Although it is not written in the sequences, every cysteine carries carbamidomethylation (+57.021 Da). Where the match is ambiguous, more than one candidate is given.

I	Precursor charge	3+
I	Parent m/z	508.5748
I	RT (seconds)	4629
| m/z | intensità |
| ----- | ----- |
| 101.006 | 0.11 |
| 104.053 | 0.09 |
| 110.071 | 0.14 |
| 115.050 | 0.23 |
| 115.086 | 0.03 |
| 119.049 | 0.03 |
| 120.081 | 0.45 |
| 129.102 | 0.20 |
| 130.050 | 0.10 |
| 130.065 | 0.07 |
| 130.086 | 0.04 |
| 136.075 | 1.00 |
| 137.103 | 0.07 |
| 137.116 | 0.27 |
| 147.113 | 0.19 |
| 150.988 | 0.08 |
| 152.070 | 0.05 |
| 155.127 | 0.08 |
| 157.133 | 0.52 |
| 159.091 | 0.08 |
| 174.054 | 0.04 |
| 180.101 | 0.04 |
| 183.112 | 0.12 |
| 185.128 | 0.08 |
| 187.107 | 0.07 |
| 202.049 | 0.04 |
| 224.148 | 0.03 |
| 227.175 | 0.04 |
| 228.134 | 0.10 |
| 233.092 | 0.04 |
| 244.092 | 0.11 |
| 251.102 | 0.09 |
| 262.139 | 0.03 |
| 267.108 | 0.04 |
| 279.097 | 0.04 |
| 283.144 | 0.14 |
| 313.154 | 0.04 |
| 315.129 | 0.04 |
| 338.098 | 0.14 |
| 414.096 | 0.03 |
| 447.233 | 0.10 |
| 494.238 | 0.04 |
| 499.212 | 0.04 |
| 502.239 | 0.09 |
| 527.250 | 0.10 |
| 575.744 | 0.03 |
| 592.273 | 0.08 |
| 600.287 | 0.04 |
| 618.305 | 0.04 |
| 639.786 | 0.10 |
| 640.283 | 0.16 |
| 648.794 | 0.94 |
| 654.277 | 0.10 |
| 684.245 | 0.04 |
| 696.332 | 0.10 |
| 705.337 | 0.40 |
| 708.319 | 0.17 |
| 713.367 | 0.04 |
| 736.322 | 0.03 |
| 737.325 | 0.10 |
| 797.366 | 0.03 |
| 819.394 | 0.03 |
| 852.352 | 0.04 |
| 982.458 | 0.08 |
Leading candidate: (carb)-AINEAYKEDYHK, 0.99
Modified residues: carbamylation on the N-terminus
Chemical formula: C67H98N18O23
Calculated mass: 1522.7052 Da
Intensity explained: 52%
Backbone bonds with an ion: 7 of 11
Taxon: Homo sapiens
Neutral mass: 1522.703 Da
Order not fixed by the main ion series: N3-E4, K7-D9, Y10-H11
Peak annotations:
| m/z | ion |
|---|---|
| 110.071 | imm. H |
| 115.050 | b1 |
| 129.102 | y1-H2O |
| 130.086 | y1-NH3 |
| 136.075 | imm. Y |
| 147.113 | y1 |
| 228.134 | b2 |
| 244.092 | int(NE) |
| 251.102 | int(DY-CO) |
| 279.097 | int(DY) |
| 315.129 | int(NEA) |
| 447.233 | y3 |
| 527.250 | y8 2+ |
| 639.786 | y10-H2O 2+ |
| 640.283 | y10-NH3 2+ |
| 648.794 | y10 2+ |
| 696.332 | y11-H2O 2+ |
| 705.337 | y11 2+ |
| 819.394 | y6 |
| 982.458 | y7 |

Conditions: In terms of species, the sample is from Homo sapiens. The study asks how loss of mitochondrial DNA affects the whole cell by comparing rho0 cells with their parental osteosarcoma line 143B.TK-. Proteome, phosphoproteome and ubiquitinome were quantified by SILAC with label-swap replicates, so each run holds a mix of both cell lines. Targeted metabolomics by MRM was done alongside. Recorded for this sample: material: cells; strain: 143B.TK- and its rho0 derivative (mixed); method: SILAC labelling, Q Exactive; silac mix: rho0 cells versus parental 143B.TK- cells; fraction: pH 6. Digestion: trypsin. The fragmentation method was HCD.